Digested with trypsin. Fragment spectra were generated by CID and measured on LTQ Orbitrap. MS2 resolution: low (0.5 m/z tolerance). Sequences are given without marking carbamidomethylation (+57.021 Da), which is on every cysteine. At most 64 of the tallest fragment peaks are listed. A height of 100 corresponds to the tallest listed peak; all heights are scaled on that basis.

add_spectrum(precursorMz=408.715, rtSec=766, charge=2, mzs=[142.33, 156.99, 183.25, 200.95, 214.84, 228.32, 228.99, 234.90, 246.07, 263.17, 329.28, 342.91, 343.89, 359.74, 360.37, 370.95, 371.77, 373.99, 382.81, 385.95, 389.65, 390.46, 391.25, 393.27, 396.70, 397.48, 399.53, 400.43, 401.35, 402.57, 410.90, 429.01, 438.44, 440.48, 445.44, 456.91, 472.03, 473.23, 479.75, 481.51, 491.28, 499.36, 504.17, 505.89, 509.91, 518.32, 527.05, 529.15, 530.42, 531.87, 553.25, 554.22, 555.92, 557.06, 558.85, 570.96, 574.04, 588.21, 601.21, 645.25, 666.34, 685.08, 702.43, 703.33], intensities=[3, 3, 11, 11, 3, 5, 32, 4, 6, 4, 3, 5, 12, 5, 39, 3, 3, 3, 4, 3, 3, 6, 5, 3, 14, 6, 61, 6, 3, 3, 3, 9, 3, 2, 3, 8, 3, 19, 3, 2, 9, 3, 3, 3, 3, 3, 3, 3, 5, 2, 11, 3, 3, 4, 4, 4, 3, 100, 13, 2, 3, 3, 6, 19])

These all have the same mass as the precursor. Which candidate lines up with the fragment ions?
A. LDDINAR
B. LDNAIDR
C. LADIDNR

A

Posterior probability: 0.98
Explained peaks: {"200.95": "a2", "228.99": "b2", "246.07": "y2", "343.89": "b3", "360.37": "y3", "399.53": "prec-H2O++", "473.23": "y4", "553.25": "b5-H2O", "588.21": "y5", "703.33": "y6"}